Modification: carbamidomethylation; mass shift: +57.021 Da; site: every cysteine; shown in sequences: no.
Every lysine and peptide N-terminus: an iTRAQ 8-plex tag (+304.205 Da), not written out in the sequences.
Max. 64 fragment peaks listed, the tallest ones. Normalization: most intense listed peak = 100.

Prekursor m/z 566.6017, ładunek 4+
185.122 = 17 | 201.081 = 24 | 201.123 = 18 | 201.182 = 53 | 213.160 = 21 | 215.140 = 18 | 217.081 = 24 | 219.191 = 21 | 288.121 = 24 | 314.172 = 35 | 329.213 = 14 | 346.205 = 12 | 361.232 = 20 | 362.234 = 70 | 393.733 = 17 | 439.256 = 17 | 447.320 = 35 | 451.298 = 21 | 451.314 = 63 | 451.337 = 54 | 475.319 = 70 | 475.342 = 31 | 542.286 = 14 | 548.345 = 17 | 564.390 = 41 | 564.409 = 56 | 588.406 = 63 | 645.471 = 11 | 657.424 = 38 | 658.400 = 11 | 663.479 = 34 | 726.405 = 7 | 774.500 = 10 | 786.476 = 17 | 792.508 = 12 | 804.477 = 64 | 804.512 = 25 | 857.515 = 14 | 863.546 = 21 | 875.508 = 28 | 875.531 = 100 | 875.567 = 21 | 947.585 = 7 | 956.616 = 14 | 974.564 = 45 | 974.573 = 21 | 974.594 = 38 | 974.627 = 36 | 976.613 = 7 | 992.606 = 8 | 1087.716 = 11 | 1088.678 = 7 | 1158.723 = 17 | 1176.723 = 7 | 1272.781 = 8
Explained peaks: 362.234 [b1], 475.319 [b2], 804.477 [b5], 451.314 [y1], 588.406 [b3], 564.409 [y2], 657.424 [b4-H2O], 314.172 [internal ALE], 447.320 [a2], 663.479 [y3], 875.508 [b6], 217.081 [internal SE], 288.121 [internal SEA], 213.160 [internal VL], 863.546 [y5], 974.573 [b7], 201.123 [internal LS], 786.476 [b5-H2O], 1158.723 [b9], 857.515 [b6-H2O], 792.508 [y4], 774.500 [y4-H2O], 992.606 [y6], 1272.781 [y9-NH3], 1176.723 [y8]
First choice: GLLSEAVLALEAEVLK
Est. probability: 99%
Mods: only the fixed ones; Chemical formula: C89[13C]14H179N23[15N]2O30; Theoretical neutral mass: 2262.3660 Da; Mass error: +5.2 ppm; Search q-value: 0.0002; Measured neutral mass: 2262.378 Da

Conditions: The material is from Arachis hypogaea. Sample conditions: run type: fraction series; material: shell; extract: high-pH reversed-phase peptide fraction; itraq channels: mixed treatment conditions. The peptides result from digestion with trypsin. The data come from TripleTOF 5600.